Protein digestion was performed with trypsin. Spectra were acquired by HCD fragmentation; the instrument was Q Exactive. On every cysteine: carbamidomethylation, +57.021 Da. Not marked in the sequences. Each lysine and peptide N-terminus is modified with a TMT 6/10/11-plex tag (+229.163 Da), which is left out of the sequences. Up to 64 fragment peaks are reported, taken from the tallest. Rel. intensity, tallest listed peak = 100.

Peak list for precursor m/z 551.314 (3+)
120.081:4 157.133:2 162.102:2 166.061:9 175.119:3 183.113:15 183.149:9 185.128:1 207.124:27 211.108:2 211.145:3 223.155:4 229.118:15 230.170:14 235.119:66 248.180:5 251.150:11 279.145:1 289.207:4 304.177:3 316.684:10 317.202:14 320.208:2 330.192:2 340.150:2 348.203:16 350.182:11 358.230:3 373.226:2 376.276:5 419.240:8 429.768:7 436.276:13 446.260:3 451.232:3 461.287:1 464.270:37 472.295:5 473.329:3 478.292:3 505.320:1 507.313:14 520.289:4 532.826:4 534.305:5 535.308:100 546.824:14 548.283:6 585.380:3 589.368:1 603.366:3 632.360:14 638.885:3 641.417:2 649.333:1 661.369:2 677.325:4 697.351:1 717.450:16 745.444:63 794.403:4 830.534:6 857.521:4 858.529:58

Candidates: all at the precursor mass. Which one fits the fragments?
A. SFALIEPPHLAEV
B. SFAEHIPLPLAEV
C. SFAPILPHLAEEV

Select C (SFAPILPHLAEEV).

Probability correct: 0.99
Peak assignments:
  535.308 b3
  235.119 internal PH
  745.444 b5
  858.529 b6
  464.270 b2
  207.124 internal PH-CO
  717.450 a5
  348.203 internal LPH
  229.118 y2-H2O
  632.360 b4
  230.170 cleaved tag
  507.313 a3
  546.824 b8^2+
  317.202 b1
  436.276 a2
  251.150 internal HL
  183.149 internal PI-CO
  419.240 internal PHLA
  830.534 a6
  548.283 internal PHLAE
  120.081 Imm-F
  677.325 internal PHLAEE
  794.403 y7
  289.207 a1
  223.155 internal HL-CO
  446.260 b2-H2O
  211.145 internal PI
  603.366 b9^2+
  638.885 b10^2+
  451.232 internal HLAE
  157.133 internal LA-CO
  185.128 internal LA
  697.351 y6
  461.287 internal ILPH